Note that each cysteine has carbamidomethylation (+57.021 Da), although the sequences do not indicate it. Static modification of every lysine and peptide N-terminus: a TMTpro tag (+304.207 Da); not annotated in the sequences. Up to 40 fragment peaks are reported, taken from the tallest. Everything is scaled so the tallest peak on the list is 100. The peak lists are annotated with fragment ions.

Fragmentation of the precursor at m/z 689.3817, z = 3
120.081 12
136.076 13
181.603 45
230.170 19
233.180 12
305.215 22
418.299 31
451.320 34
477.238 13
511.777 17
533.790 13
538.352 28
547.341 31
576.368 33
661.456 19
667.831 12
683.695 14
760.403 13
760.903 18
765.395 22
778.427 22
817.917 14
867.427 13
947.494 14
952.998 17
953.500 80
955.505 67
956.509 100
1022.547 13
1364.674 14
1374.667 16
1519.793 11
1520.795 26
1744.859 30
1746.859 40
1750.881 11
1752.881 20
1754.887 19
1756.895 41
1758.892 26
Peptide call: no confident match

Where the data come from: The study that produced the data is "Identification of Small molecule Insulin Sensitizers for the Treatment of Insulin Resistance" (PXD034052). Sample source (organism): Mus musculus. The sample: multiplex: pooled TMTpro-16plex channels of mixed experimental conditions. Protease used: trypsin. Spectra from Orbitrap Eclipse, fragmentation method HCD.